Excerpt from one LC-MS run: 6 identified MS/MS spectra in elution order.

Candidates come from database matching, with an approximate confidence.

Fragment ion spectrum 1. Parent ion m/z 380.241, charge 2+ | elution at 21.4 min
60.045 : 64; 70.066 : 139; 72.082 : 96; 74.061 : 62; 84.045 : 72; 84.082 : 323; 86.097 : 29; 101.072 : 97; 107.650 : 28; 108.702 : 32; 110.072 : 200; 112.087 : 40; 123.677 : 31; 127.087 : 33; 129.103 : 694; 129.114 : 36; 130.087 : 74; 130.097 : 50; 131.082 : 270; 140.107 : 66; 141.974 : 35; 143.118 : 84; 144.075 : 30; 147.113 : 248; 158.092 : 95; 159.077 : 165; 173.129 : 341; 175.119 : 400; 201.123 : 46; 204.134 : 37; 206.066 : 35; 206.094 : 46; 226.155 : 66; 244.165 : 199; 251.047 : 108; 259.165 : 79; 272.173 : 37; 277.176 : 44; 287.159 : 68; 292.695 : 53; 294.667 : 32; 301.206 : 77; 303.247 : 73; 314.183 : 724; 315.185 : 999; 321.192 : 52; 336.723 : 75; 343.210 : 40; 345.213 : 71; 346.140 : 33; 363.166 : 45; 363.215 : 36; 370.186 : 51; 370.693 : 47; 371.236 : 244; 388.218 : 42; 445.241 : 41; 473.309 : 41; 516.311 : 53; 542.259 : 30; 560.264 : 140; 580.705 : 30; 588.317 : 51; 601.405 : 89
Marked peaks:
* 147.113 = y1
* 244.165 = y2
* 345.213 = y3
* 473.309 = y4
* 601.405 = y5
* 301.206 = y5^2+
* 336.723 = y6^2+
* 159.077 = b2
* 516.311 = b5
* 129.103 = y1-H2O
* 130.087 = y1-NH3
* 226.155 = y2-H2O
* 292.695 = y5-NH3^2+
* 60.045 = a1
* 131.082 = a2
* 371.236 = precursor-H2O^2+
* 70.066 = imm P
* 74.061 = imm T
* 84.082 = imm K-NH3
Putative peptide: SAKKTPK
Confidence: 99%
Other candidates: none
Mods: none
Elemental formula: C33H62N10O10
Observed mass: 758.467 Da

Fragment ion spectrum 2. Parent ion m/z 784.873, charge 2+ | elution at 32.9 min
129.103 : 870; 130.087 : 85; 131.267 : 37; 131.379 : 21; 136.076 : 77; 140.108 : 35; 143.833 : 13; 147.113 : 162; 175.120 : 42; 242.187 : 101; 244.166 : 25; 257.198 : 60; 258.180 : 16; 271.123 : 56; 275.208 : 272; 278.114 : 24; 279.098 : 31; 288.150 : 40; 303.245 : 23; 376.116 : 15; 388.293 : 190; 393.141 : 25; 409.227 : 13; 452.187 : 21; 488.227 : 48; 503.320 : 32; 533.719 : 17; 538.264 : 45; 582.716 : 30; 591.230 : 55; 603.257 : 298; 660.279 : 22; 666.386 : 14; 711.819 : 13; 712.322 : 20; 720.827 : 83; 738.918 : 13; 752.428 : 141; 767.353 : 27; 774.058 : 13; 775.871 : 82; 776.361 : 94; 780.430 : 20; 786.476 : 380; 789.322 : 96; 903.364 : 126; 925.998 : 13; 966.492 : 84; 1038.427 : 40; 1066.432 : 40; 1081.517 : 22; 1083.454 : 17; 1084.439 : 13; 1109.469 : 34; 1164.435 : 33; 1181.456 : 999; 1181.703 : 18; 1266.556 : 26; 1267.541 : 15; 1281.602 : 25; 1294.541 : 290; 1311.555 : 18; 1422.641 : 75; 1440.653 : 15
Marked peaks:
* 147.113 = y1
* 275.208 = y2
* 388.293 = y3
* 503.320 = y4
* 666.386 = y5
* 780.430 = y6
* 966.492 = y8
* 1081.517 = y9
* 1281.602 = y11
* 288.150 = b2
* 488.227 = b4
* 603.257 = b5
* 660.279 = b6
* 789.322 = b7
* 903.364 = b8
* 452.187 = b8^2+
* 1066.432 = b9
* 533.719 = b9^2+
* 1181.456 = b10
* 591.230 = b10^2+
* 1294.541 = b11
* 1422.641 = b12
* 711.819 = b12^2+
* 129.103 = y1-H2O
* 130.087 = y1-NH3
* 257.198 = y2-H2O
* 258.180 = y2-NH3
* 271.123 = b2-NH3
* 1164.435 = b10-NH3
* 582.716 = b10-NH3^2+
* 1038.427 = a9
* 775.871 = precursor-H2O^2+
* 776.361 = precursor-NH3^2+
* 242.187 = int IK
* 278.114 = int NY
* 279.098 = int YD
* 393.141 = int NYD
* 136.076 = imm Y
* 712.322 = b12^2+ iso1
Putative peptide: MRAEDGENYDIKK
Confidence: 99%
Other candidates: none
Mods: none
Elemental formula: C65H105N19O24S
Protein: Tubulin-specific chaperone A (TBCA, O75347)
Protein positions: 40-52
Observed mass: 1567.731 Da

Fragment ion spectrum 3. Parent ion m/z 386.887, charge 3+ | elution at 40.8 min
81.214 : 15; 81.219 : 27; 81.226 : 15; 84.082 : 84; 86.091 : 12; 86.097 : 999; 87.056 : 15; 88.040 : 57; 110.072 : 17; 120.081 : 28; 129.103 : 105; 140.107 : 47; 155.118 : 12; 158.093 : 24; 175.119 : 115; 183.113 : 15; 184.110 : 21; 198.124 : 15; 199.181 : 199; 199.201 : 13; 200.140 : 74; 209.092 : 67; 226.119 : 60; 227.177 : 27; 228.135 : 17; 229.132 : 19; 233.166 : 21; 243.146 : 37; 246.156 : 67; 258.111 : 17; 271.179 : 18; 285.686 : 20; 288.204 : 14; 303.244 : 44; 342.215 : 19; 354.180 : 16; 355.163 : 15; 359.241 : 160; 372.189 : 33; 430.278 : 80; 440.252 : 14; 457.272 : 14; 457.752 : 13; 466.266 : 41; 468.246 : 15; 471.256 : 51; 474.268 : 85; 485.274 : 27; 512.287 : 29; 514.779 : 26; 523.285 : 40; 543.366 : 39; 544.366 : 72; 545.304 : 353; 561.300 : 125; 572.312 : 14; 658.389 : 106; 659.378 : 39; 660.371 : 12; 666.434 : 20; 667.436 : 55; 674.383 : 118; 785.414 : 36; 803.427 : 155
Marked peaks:
* 175.119 = y1
* 246.156 = y2
* 359.241 = y3
* 474.268 = y4
* 561.300 = y5
* 674.383 = y6
* 803.427 = y7
* 466.266 = y8^2+
* 523.285 = y9^2+
* 228.135 = b2
* 485.274 = b4
* 158.093 = y1-NH3
* 229.132 = y2-NH3
* 342.215 = y3-NH3
* 785.414 = y7-H2O
* 457.752 = y8-NH3^2+
* 468.246 = b4-NH3
* 200.140 = a2
* 243.146 = int NK
* 354.180 = int NKE-H2O
* 372.189 = int NKE
* 84.082 = imm K-NH3
* 86.097 = imm L/I
* 87.056 = imm N
* 88.040 = imm D
Putative peptide: INKELSDLAR
Confidence: 99%
Other candidates: none
Mods: none
Elemental formula: C49H87N15O17
Protein: Ubiquitin-conjugating enzyme E2 D3 (UBE2D3, P61077)
Protein positions: 6-15
Observed mass: 1157.639 Da

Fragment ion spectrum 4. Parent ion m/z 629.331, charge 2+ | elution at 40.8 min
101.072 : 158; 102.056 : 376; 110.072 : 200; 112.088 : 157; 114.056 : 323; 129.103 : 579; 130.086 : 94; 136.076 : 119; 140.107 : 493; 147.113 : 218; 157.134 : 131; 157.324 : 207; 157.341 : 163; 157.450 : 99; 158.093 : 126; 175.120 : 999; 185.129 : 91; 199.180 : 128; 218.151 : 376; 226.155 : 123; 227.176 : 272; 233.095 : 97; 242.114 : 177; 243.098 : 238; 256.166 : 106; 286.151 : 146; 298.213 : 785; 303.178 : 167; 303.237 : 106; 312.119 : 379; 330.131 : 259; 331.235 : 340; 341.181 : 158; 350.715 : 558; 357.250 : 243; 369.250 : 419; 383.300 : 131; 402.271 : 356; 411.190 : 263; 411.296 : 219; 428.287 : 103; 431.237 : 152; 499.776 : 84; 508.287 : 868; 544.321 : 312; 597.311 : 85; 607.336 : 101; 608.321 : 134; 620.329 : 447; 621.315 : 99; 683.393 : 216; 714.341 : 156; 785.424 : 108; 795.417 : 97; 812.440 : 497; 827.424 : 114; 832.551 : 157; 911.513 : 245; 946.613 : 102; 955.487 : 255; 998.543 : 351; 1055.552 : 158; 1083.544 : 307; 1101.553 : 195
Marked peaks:
* 175.120 = y1
* 303.178 = y2
* 431.237 = y3
* 544.321 = y4
* 350.715 = y5^2+
* 508.287 = y8^2+
* 114.056 = b1
* 243.098 = b2
* 330.131 = b3
* 714.341 = b6
* 827.424 = b7
* 955.487 = b8
* 1083.544 = b9
* 158.093 = y1-NH3
* 286.151 = y2-NH3
* 683.393 = y5-NH3
* 812.440 = y6-NH3
* 911.513 = y7-NH3
* 998.543 = y8-NH3
* 499.776 = y8-NH3^2+
* 312.119 = b3-H2O
* 411.190 = b4-H2O
* 1055.552 = a9
* 620.329 = precursor-H2O^2+
* 101.072 = imm Q
* 102.056 = imm E
* 112.088 = imm R-NH3
Putative peptide: (+42.01)-AESVERLQQR
Confidence: 99%
Other candidates: none
Mods: acetylation on the N-terminus
Elemental formula: C51H88N18O19
Protein: Ubiquitin-like modifier-activating enzyme 5 (UBA5, Q9GZZ9)
Protein positions: 2-11
Observed mass: 1256.647 Da

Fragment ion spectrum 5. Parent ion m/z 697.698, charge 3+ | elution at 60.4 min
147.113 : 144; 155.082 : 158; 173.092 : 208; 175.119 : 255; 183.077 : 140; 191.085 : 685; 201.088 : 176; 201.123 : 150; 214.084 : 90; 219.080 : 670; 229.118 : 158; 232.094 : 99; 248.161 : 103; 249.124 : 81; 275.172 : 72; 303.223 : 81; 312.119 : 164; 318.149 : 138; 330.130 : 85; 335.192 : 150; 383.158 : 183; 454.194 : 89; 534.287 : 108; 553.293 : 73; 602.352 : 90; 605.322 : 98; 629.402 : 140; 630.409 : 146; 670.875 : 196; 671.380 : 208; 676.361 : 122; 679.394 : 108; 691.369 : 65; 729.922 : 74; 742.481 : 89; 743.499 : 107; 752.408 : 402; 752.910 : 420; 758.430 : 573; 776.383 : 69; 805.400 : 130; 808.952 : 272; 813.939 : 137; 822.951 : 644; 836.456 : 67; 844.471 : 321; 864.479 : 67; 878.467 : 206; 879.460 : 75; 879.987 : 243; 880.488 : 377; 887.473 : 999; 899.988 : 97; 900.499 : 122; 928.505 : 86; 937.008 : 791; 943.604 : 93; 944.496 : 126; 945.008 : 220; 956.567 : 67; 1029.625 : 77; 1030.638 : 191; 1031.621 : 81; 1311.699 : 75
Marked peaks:
* 147.113 = y1
* 248.161 = y2
* 335.192 = y3
* 534.287 = y5
* 605.322 = y6
* 676.361 = y7
* 805.400 = y8
* 679.394 = y13^2+
* 729.922 = y14^2+
* 758.430 = y15^2+
* 822.951 = y16^2+
* 887.473 = y17^2+
* 937.008 = y18^2+
* 219.080 = b2
* 318.149 = b3
* 670.875 = y13-NH3^2+
* 813.939 = y16-H2O^2+
* 878.467 = y17-H2O^2+
* 928.505 = y18-NH3^2+
* 191.085 = a2
* 173.092 = int EA-CO
* 183.077 = int EA-H2O
* 201.088 = int EA
* 201.123 = int VE-CO
* 229.118 = int VE
* 671.380 = y13-NH3^2+ iso1
Putative peptide: SMVEEGTGLRLLEAAAQSTK
Confidence: 99%
Other candidates: none
Mods: none
Elemental formula: C87H151N25O32S
Protein: Plectin (PLEC, Q15149)
Protein positions: 4590-4609
Observed mass: 2090.072 Da

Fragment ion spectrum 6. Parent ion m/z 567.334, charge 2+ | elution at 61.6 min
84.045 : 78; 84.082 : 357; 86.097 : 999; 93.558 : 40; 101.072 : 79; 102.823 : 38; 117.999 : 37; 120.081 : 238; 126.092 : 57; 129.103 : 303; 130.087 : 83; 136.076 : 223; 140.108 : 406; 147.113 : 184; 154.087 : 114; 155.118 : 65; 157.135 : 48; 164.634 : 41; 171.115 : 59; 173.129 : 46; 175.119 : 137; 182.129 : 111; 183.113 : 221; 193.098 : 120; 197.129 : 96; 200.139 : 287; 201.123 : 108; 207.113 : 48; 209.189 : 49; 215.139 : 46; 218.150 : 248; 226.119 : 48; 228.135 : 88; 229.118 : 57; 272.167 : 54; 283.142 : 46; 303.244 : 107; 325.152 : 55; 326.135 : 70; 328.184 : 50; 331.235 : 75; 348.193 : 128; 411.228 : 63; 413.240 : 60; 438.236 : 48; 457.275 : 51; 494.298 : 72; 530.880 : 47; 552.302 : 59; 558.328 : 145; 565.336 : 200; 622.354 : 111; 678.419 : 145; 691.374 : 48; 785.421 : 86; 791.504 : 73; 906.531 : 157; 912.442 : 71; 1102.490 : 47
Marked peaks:
* 147.113 = y1
* 218.150 = y2
* 331.235 = y3
* 494.298 = y4
* 565.336 = y5
* 678.419 = y6
* 791.504 = y7
* 906.531 = y8
* 228.135 = b2
* 129.103 = y1-H2O
* 130.087 = y1-NH3
* 201.123 = y2-NH3
* 325.152 = b3-H2O
* 326.135 = b3-NH3
* 438.236 = b4-H2O
* 552.302 = b5-NH3
* 622.354 = b6-H2O
* 785.421 = b7-H2O
* 101.072 = a1
* 200.139 = a2
* 558.328 = precursor-H2O^2+
* 229.118 = int DL
* 348.193 = int LAY
* 413.240 = int DLLA
* 84.045 = imm Q-NH3
* 84.082 = imm K-NH3
* 86.097 = imm L/I
* 136.076 = imm Y
Putative peptide: QVDLLAYIAK
Confidence: 99%
Other candidates: none
Mods: none
Elemental formula: C53H88N12O15
Protein: Ubiquitin-conjugating enzyme E2 variant 3 (UEVLD, Q8IX04)
Protein positions: 152-161
Observed mass: 1132.653 Da

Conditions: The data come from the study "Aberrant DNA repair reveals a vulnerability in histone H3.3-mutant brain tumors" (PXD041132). Sample species: Homo sapiens. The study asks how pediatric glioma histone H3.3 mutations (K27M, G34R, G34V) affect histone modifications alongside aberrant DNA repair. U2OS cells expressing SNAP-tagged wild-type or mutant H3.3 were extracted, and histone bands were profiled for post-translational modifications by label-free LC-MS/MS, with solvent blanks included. Total extracts run on SDS-PAGE; histone and SNAP-H3.3 bands excised, propionylated, trypsin digested, C8 StageTip cleaned; C18 nanoLC 50-min gradient, Q Exactive HF DDA top10. Sample details: strain: U2OS; material: cells (histone gel bands from total extract). Enzymatic digestion was performed using trypsin. Acquisition details: instrument Q Exactive HF, fragmentation HCD.